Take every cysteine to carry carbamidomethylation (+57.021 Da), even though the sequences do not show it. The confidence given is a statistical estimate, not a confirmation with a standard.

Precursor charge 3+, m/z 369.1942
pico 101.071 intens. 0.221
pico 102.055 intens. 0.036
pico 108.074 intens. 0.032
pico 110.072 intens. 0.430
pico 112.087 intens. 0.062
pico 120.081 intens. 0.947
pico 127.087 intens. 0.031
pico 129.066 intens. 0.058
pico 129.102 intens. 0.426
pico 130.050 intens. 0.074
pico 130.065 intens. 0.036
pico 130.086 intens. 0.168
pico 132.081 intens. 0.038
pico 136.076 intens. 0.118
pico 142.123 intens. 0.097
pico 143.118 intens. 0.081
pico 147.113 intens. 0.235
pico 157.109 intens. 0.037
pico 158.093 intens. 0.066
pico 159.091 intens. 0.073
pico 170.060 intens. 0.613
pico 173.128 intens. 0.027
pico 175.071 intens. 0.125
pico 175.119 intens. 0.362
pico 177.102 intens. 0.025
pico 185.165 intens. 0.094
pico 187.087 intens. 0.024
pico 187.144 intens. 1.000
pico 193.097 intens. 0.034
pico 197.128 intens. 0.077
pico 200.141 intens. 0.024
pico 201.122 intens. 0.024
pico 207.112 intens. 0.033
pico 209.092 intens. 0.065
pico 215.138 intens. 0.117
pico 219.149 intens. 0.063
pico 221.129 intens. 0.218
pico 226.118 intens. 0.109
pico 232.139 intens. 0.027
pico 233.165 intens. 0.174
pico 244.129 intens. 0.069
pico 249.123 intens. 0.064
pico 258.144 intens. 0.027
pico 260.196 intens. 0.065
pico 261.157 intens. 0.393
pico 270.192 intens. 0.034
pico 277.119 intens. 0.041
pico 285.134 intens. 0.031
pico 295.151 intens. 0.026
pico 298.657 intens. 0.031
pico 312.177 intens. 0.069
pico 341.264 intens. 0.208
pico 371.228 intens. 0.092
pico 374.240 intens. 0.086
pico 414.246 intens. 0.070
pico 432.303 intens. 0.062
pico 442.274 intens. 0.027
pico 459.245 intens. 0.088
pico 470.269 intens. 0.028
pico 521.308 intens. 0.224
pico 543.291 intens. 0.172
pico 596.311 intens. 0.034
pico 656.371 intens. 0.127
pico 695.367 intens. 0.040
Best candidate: RIEAM[Oxidation]DLNK (good)
Mods: oxidation on M5 | Theoretical neutral mass: 1104.5597 Da | Error: +0.9 ppm | Matched intensity: 19% | Bond coverage: 5 of 8 | Residues whose order the peaks leave open: R1-I2, E3-A4, M5-D6
What each peak is:
- y1, 147.11
- y2, 261.16
- y3, 374.24
- b2, 270.19
- b4, 470.27
- y1-H2O, 129.10
- y1-NH3, 130.09
- y2-NH3, 244.13
- b2-NH3^2+, 127.09
- a4, 442.27
- immonium E, 102.06
- immonium R-NH3, 112.09

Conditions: Organism: Mus musculus. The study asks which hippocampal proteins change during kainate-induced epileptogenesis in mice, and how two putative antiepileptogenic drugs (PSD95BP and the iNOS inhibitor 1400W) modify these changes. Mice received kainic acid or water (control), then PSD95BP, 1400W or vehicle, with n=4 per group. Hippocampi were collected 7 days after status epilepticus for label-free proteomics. Experimental condition: strain: C57BL/6J; material: hippocampus; time: 7 days after status epilepticus induction. The protease used was trypsin. The mass spectrometer was Q Exactive.